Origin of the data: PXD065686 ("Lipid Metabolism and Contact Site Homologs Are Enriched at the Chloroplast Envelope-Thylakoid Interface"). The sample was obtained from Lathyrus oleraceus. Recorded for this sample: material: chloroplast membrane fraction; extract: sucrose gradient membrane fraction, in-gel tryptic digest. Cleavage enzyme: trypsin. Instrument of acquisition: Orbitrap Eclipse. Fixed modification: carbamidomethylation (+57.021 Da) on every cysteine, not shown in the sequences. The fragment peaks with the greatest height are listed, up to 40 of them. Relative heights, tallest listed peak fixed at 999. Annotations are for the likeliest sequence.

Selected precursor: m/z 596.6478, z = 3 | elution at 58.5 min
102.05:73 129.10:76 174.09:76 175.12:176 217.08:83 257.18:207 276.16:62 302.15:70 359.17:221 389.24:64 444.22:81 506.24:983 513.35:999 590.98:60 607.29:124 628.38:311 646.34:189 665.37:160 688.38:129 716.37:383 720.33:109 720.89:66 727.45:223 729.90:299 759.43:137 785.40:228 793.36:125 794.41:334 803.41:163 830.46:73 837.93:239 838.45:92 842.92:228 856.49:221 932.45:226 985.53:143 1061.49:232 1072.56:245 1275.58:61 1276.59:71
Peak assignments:
m/z 175.12: y1
m/z 513.35: y4
m/z 257.18: y4²⁺
m/z 628.38: y5
m/z 727.45: y6
m/z 856.49: y7
m/z 985.53: y8
m/z 1072.56: y9
m/z 359.17: b3
m/z 506.24: b4
m/z 302.15: b5²⁺
m/z 716.37: b6
m/z 803.41: b7
m/z 932.45: b8
m/z 1061.49: b9
m/z 1275.58: b11
m/z 785.40: b7-H2O
m/z 688.38: a6
m/z 590.98: prec-NH3³⁺
m/z 217.08: internal SE
m/z 102.05: imm(E)
m/z 1276.59: b11+i
Interpretation: RSDFPLSEEVDPIKR
Match probability: 0.99
Runners-up: nothing close
Elemental formula: C78H126N22O26 | Precursor mass error: +0.1 ppm | Share of listed intensity explained: 68% | Source protein: Uncharacterized protein (KIW84_031725, A0A9D4XRE4) | Location: 91-105 | Taxon: Pisum sativum | Neutral mass: 1786.922 Da | Stretches of unproven order: R1-D3, P12-K14
Another precursor seems to contribute: NSEELRETAIEQLEK (3+, m/z 596.97): y2 276.16, y3 389.24, y5 646.34, y6 759.43, y7 830.46